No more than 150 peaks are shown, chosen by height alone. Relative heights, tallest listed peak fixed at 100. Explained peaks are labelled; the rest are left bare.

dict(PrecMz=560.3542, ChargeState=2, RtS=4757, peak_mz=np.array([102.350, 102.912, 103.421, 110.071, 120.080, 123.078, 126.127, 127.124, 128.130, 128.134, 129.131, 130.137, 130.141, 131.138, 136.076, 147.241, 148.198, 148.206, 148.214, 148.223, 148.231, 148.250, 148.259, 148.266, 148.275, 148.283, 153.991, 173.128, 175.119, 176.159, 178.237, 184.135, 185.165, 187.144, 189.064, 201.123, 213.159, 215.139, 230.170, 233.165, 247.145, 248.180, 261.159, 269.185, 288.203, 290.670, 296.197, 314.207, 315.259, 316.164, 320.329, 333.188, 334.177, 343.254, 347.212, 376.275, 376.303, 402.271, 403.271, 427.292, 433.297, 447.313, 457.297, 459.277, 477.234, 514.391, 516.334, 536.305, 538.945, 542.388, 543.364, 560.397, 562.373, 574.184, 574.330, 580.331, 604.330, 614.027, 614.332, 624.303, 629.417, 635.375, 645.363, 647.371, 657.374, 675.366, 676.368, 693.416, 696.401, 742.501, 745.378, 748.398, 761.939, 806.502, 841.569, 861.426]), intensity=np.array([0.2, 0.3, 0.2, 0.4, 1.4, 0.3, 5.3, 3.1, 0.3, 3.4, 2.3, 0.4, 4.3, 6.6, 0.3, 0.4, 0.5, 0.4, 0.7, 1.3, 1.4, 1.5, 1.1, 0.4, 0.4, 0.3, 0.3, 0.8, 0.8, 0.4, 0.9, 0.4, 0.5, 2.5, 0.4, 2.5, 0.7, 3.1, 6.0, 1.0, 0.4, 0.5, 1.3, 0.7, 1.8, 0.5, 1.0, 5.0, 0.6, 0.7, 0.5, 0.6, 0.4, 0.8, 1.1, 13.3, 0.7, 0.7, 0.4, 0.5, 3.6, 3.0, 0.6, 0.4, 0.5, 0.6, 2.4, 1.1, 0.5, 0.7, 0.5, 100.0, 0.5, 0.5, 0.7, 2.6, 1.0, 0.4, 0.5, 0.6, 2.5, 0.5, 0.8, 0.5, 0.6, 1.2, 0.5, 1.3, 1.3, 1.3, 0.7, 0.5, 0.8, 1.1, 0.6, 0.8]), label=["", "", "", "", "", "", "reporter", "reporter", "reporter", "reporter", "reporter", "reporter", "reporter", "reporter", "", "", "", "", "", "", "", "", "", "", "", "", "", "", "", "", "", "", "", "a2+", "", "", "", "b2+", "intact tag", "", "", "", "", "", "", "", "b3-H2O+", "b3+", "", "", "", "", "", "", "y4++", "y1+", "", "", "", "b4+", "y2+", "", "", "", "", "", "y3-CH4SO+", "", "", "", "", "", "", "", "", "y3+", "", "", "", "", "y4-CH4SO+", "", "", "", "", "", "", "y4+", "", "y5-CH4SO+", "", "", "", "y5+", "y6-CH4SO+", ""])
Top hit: TLVLLM(ox)GK(tmt) (almost certain)
Mods: oxidation on M6 and a TMT 6/10/11-plex tag on K8 | Theoretical neutral mass: 1118.6936 Da | Error: +0.2 ppm | Matched intensity: 33% | Precursor neutral mass: 1118.694 Da | Residues whose order the peaks leave open: T1-L2

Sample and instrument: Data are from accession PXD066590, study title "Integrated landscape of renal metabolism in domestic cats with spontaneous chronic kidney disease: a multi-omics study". Sample: Felis catus. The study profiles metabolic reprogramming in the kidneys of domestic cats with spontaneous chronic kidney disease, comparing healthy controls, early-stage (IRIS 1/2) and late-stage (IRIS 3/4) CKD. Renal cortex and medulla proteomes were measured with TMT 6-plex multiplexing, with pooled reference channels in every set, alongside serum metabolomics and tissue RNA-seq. Conditions of this sample: material: kidney medulla. Digested with trypsin. The experiment used Orbitrap Fusion Lumos as its mass spectrometer.